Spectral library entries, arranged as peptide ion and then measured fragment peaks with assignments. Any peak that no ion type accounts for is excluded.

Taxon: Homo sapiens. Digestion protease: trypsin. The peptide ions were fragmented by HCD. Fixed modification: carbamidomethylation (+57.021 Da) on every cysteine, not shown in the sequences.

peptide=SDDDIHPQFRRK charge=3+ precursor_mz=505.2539
656.85  999 y10++ 13C, 656.35  877 y10++, 484.78  638 y7++, 416.25  495 y6++,
203.07  415 b2, 499.58  414 parent-NH3+++, 541.32  399 y8++, 499.25  391 parent-H2O+++,
714.36  309 y11++ 13C, 713.86  291 y11++, 599.34  290 y9++ 13C, 175.07  288 a2,
598.84  263 y9++, 438.24  236 y10+++ 13C, 437.90  193 y10+++, 433.12  182 b4,
683.27  86 b6, 476.25  80 y11+++, 110.07  66 imm(H), 647.83  53 y10-NH3++,
129.10  41 y1-H2O
Certainty: 99%